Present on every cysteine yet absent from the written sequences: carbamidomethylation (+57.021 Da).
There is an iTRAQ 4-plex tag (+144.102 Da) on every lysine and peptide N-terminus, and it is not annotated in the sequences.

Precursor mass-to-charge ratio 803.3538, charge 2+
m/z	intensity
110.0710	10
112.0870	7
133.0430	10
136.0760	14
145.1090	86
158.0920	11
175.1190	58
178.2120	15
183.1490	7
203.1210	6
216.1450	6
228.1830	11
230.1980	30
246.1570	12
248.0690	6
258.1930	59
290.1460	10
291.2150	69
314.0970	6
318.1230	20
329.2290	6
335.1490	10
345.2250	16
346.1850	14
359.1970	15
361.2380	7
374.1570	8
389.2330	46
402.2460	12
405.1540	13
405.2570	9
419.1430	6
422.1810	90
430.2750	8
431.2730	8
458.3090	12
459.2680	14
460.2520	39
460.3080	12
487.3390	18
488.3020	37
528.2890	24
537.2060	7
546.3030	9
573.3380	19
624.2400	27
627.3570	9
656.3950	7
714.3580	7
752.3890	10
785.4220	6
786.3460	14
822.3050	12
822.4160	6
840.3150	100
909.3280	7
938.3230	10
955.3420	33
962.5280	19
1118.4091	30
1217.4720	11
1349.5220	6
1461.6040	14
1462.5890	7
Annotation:
- 112.0870: Imm-R-NH3
- 133.0430: Imm-C(cam)
- 136.0760: Imm-Y
- 145.1090: intact tag
- 158.0920: y(1)-NH3
- 175.1190: y(1)
- 230.1980: a(1)
- 248.0690: int(SC)
- 258.1930: b(1)
- 318.1230: y(2)-NH3
- 335.1490: y(2)
- 361.2380: a(2)
- 389.2330: b(2)
- 405.1540: y(3)-NH3
- 419.1430: int(N(deam)SES)
- 422.1810: y(3)
- 460.3080: a(3)
- 488.3020: b(3)
- 537.2060: y(4)
- 624.2400: y(5)
- 822.3050: y(7)-H2O
- 840.3150: y(7)
- 938.3230: y(8)-NH3
- 955.3420: y(8)
- 1118.4091: y(9)
- 1217.4720: y(10)
Ranked matches:
1) LMVYN(deam)SESDSCR 0.99
PTMs: deamidation on N5
Calculated monoisotopic mass: 1604.6932 Da
Bonds covered: 10 of 11
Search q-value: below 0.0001
Taxon: Mus musculus
Residues the ladder does not order: S6-E7

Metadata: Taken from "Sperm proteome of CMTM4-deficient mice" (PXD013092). This one is from Mus musculus. The sample: material: sperm; itraq mix: Cmtm4 knockout and wild type. The proteins were cleaved with trypsin. MS used: Q Exactive.